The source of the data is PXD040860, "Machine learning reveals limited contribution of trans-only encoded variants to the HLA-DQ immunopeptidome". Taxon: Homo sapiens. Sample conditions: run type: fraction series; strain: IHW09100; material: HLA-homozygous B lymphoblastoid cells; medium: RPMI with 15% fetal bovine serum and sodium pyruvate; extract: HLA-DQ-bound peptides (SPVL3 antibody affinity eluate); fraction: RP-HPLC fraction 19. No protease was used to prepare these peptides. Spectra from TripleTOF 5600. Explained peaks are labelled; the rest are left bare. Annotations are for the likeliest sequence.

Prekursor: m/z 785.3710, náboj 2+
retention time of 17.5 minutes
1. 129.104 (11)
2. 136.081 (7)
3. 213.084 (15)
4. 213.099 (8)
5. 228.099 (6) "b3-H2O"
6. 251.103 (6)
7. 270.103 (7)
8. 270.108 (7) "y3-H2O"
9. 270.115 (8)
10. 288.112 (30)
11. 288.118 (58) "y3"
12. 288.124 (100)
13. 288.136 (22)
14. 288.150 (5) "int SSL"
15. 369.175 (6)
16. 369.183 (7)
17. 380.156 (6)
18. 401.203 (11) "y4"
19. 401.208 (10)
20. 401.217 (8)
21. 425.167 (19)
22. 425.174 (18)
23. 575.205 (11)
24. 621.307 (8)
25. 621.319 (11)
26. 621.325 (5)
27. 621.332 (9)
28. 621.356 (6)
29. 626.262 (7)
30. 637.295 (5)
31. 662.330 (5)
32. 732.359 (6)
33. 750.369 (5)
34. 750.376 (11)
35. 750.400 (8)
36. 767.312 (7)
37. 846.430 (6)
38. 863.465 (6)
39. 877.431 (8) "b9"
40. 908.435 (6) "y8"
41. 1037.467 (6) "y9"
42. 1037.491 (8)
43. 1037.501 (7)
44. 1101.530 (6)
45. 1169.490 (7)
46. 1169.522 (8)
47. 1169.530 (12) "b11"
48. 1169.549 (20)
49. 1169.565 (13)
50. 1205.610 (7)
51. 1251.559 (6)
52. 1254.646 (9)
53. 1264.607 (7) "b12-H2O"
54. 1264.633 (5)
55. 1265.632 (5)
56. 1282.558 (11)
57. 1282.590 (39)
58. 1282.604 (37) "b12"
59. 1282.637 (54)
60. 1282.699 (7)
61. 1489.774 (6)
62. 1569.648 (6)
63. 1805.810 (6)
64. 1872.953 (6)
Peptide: ASSSSLEKSYELPDG
Estimated confidence: 90%
Elemental formula: C66H104N16O28
Calculated monoisotopic mass: 1568.7206 Da
Bonds covered: 5 of 14
Neutral mass: 1568.727 Da
Order not fixed by the main ion series: A1-L6, K8-S9, Y10-E11, P13-G15